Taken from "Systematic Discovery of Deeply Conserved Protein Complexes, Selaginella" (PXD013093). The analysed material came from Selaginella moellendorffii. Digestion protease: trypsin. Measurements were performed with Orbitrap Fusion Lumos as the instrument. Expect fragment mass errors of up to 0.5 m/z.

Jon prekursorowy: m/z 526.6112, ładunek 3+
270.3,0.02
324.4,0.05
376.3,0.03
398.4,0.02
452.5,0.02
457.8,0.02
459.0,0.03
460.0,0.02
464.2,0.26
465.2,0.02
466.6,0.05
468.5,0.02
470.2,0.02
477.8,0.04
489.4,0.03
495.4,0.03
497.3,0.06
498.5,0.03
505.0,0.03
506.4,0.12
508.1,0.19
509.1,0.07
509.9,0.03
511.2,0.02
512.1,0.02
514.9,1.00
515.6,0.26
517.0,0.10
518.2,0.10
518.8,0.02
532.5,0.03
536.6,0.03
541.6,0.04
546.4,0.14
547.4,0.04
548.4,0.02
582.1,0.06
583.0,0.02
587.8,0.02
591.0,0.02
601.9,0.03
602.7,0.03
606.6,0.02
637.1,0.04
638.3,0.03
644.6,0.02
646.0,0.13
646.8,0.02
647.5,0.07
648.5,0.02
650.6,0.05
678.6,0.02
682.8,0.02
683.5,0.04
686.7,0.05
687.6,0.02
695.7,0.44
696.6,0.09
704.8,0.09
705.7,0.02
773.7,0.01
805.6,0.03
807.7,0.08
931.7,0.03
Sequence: AVVQVFEGTTGIDNK
Match probability: 99%
Chemical formula: C69H112N18O24 | Monoisotopic mass: 1576.8097 Da | Intensity explained: 32% | Bond coverage: 7 of 14 | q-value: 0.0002 | Order not shown by the fragments: A1-V2, V3-V5, F6-E7, G8-T9, D13-K15
Labelled peaks:
270.3,0.02 (?)
324.4,0.05 (?)
376.3,0.03 (y3)
398.4,0.02 (?)
452.5,0.02 (?)
457.8,0.02 (?)
459.0,0.03 (?)
460.0,0.02 (?)
464.2,0.26 (?)
465.2,0.02 (?)
466.6,0.05 (?)
468.5,0.02 (?)
470.2,0.02 (?)
477.8,0.04 (?)
489.4,0.03 (y4)
495.4,0.03 (?)
497.3,0.06 (b5)
498.5,0.03 (?)
505.0,0.03 (?)
506.4,0.12 (?)
508.1,0.19 (b10-H2O²⁺)
509.1,0.07 (?)
509.9,0.03 (?)
511.2,0.02 (?)
512.1,0.02 (?)
514.9,1.00 (?)
515.6,0.26 (?)
517.0,0.10 (b10²⁺)
518.2,0.10 (?)
518.8,0.02 (?)
532.5,0.03 (?)
536.6,0.03 (?)
541.6,0.04 (?)
546.4,0.14 (y5)
547.4,0.04 (y5+i)
548.4,0.02 (?)
582.1,0.06 (?)
583.0,0.02 (?)
587.8,0.02 (?)
591.0,0.02 (?)
601.9,0.03 (b12²⁺)
602.7,0.03 (?)
606.6,0.02 (?)
637.1,0.04 (?)
638.3,0.03 (?)
644.6,0.02 (?)
646.0,0.13 (y12-H2O²⁺)
646.8,0.02 (?)
647.5,0.07 (y6)
648.5,0.02 (y6+i)
650.6,0.05 (?)
678.6,0.02 (?)
682.8,0.02 (?)
683.5,0.04 (?)
686.7,0.05 (?)
687.6,0.02 (?)
695.7,0.44 (y13-H2O²⁺)
696.6,0.09 (?)
704.8,0.09 (y13²⁺)
705.7,0.02 (?)
773.7,0.01 (?)
805.6,0.03 (y8)
807.7,0.08 (?)
931.7,0.03 (b9)